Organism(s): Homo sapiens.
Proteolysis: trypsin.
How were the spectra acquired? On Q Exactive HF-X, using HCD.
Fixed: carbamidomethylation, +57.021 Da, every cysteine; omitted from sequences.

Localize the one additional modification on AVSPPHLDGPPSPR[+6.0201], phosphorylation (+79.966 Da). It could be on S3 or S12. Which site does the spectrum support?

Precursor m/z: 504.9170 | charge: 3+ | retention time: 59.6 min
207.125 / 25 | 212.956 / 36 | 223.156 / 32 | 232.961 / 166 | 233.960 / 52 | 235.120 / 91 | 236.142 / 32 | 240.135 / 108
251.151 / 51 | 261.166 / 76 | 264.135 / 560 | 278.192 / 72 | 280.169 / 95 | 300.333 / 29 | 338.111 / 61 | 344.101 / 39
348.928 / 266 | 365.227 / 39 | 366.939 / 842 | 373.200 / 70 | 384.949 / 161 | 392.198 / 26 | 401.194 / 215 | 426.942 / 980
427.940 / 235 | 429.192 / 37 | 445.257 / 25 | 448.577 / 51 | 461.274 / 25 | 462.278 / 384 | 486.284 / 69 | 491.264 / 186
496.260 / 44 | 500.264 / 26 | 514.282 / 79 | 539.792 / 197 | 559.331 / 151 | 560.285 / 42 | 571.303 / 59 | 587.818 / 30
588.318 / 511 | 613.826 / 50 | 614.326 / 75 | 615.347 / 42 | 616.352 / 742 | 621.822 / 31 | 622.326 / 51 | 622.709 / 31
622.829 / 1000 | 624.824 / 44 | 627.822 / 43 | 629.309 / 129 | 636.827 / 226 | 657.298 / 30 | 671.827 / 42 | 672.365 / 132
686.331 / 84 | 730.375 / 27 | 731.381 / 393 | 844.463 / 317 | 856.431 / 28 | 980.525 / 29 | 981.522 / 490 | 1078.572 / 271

The residue carrying it is S3: AVS[+79.9663]PPHLDGPPSPR[+6.0201]. ion(s): y11++ at 588.318, y6 at 616.352 and y9 at 981.522 | fits: S3 | does not fit: S12.

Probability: 99%
Peak assignments: y2 at 278.192, y3 at 365.227, y4 at 462.278, y5 at 559.331, y5++ at 280.169, y6 at 616.352, y7 at 731.381, y8 at 844.463, y9 at 981.522, y9++ at 491.264, y10 at 1078.572, y10++ at 539.792, y11++ at 588.318, b3 at 338.111, y2-NH3 at 261.166, y12-H3PO4++ at 622.829, y13-H3PO4++ at 672.365, b3-H3PO4 at 240.135, b6-H3PO4 at 571.303, b9-H3PO4 at 856.431, PH-CO internal at 207.125, HL-CO internal at 223.156, PH internal at 235.120, HL internal at 251.151, PPHL internal at 445.257, PPHLD internal at 560.285